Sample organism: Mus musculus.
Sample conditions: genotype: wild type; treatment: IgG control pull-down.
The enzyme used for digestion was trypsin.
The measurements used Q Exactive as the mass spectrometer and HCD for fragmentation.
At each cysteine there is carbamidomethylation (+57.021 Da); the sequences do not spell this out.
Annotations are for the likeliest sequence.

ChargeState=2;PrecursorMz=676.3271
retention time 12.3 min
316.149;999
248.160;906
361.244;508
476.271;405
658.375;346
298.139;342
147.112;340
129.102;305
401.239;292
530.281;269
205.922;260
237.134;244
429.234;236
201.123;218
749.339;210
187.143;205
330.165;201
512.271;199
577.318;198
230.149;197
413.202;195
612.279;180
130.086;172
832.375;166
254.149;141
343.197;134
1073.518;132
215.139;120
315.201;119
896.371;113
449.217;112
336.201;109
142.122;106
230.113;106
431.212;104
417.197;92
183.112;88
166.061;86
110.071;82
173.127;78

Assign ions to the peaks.
| m/z | ion |
|---|---|
| 147.112 | y1 |
| 449.217 | y4 |
| 612.279 | y5 |
| 749.339 | y6 |
| 896.371 | y7 |
| 215.139 | b2 |
| 343.197 | b4 |
| 129.102 | y1-H2O |
| 130.086 | y1-NH3 |
| 832.375 | y7-CH4SO |
| 1073.518 | y10-CH4SO |
| 254.149 | b3-H2O |
| 187.143 | a2 |
| 315.201 | a4 |
| 110.071 | imm(H) |

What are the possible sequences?
LTGAIM[Oxidation]HYGNMK - very high

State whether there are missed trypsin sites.
None present.

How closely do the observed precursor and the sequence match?
Theory gives m/z 676.3285; the error is then -2.1 ppm.